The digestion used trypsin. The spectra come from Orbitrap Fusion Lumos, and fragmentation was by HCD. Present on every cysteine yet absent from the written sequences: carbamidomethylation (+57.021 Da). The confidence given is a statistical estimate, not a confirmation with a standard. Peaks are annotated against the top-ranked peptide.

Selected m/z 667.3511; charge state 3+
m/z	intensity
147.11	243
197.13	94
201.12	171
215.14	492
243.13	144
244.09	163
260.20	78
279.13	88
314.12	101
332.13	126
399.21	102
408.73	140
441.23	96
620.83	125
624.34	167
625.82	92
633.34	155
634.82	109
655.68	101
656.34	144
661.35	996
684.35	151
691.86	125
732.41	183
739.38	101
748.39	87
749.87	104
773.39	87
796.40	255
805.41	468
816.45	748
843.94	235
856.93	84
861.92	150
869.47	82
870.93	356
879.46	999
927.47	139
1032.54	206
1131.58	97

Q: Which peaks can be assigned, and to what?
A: 879.46: y15++; 661.35: parent-H2O+++; 215.14: a2; 805.41: b14++; 870.93: b15++; 796.40: b14-H2O++; 147.11: y1; 843.94: y14++; 732.41: y6; 201.12: int. TV; 624.34: y16+++; 633.34: y5; 684.35: b12++; 861.92: b15-H2O++; 243.13: b2; 927.47: b16++; 634.82: b11++; 739.38: b13-H2O++; 1131.58: b10; 625.82: b11-H2O++; 748.39: b13++; 869.47: y7; 260.20: y2

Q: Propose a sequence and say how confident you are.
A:
* ELATVRTICSHVQNMIK, probability 99%